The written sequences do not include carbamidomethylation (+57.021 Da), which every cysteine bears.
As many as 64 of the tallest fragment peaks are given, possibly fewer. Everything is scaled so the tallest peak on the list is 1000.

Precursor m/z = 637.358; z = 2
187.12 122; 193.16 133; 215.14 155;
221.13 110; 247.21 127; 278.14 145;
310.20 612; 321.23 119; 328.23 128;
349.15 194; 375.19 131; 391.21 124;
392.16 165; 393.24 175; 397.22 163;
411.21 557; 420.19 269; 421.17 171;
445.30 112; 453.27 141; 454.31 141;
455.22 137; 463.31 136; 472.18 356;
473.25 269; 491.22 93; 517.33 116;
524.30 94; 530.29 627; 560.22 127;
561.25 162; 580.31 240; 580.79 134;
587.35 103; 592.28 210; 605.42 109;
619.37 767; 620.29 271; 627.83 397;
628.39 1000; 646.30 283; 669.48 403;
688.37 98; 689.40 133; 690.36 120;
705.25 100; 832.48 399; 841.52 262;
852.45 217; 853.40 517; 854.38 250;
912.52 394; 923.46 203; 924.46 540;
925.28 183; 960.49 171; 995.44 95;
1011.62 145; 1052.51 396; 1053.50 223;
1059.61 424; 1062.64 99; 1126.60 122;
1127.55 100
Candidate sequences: {"TIFAGDPLSKPK": 0.90}
Elemental formula: C59H96N14O17
Monoisotopic mass: 1272.7078 Da
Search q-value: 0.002
Species: Prymnesium parvum
Precursor neutral mass: 1272.701 Da
Order not shown by the fragments: T1-I2, G5-D6, P7-K12
Peak annotations:
ion	m/z
a2+	187.12
b2+	215.14
b5-H2O+	472.18
y10++	530.29
b6+	605.42
parent-H2O++	628.39
y6+	669.48
y8+	841.52
y9+	912.52
y10+	1059.61

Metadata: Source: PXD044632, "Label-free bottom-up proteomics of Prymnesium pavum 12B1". The sample was prepared from Prymnesium parvum. The sample: strain: 12B1; material: lyophilized cell pellet; extract: tryptic peptides (urea/SDS lysate). The digest was prepared with trypsin. Instrument = Orbitrap Fusion; fragmentation = CID. Fragment masses are of low resolution, good to about 0.5 m/z.